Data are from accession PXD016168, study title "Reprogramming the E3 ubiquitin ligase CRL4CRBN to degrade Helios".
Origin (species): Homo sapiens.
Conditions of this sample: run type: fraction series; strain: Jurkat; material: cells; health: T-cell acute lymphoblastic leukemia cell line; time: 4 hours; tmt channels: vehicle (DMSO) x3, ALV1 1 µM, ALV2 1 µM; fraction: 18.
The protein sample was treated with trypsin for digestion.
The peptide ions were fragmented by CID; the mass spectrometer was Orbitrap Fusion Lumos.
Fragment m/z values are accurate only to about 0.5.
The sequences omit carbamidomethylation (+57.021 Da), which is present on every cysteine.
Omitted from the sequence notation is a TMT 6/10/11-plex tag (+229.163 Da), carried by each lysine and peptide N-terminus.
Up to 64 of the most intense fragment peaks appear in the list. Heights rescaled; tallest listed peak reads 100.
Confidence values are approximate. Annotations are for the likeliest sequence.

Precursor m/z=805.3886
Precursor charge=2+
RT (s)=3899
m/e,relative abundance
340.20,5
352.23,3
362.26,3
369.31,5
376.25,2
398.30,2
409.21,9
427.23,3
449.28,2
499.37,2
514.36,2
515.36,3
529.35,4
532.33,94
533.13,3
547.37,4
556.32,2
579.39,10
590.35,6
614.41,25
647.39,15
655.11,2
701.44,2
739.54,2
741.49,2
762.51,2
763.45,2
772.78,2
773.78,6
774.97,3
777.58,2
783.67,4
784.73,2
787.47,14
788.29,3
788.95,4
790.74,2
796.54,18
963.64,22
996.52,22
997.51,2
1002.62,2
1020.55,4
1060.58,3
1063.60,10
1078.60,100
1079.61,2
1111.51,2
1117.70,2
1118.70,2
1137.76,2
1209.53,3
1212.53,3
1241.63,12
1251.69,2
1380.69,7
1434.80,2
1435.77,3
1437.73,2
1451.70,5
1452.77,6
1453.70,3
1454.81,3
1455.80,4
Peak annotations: 369.31 y3, 532.33 y4, 647.39 y5, 762.51 y6, 996.52 y8, 1111.51 y9, 556.32 y9(2+), 1212.53 y10, 398.30 b2, 499.37 b3, 614.41 b4, 701.44 b5, 963.64 b7, 1078.60 b8, 1241.63 b9, 1435.77 b11, 352.23 y3-NH3, 514.36 y4-H2O, 515.36 y4-NH3, 1060.58 b8-H2O, 796.54 prec-H2O(2+), 533.13 y4 13C, 997.51 y8 13C, 1079.61 b8 13C
Putative peptide: PATDSFDDYPPR
Confidence: confident
Error: +0.2 ppm | Matched intensity: 69% | Backbone bonds with an ion: 9 of 11 | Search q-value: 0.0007 | Measured neutral mass: 1608.763 Da